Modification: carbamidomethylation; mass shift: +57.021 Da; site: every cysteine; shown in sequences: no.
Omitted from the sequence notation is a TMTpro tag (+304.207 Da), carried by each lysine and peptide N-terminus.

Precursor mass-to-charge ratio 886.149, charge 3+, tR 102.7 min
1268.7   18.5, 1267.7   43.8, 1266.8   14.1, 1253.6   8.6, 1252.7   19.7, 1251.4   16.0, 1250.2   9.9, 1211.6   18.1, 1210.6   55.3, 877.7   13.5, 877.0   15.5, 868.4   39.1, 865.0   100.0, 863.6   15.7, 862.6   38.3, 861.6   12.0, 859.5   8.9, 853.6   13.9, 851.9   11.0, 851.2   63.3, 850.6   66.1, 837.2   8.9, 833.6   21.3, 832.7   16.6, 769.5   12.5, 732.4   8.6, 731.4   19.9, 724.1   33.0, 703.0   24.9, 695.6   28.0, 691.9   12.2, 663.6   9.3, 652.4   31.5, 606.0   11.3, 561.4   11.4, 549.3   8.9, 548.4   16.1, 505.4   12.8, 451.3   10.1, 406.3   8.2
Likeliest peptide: TFVPAM(+15.99)TAIHGPPITAPVVCTR
Probability correct: 90%
Mods: oxidation on M6 | Monoisotopic mass: 2655.4201 Da | Bonds covered: 7 of 21 | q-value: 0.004 | Observed mass: 2655.425 Da | Order taken from the database: F2-V3, P4-I9, P12-I14, T15-A16, P17-R22
Peak annotations:
ion	m/z
b1	406.3
y11^2	606.0
b3	652.4
b10^2	695.6
y13^2	703.0
b11^2	724.1
y6	731.4
y6+i	732.4
b14-H2O^2	868.4
b14^2	877.7
y11	1210.6
y11+i	1211.6
b9	1252.7
b9+i	1253.6
y12	1267.7
y12+i	1268.7

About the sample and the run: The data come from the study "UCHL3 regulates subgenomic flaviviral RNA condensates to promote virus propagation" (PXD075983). The sample is from Homo sapiens. Proteins were digested with trypsin. Instrument: Q Exactive HF (fragmentation by CID). Low-resolution MS/MS; allow 0.5 m/z on fragment masses.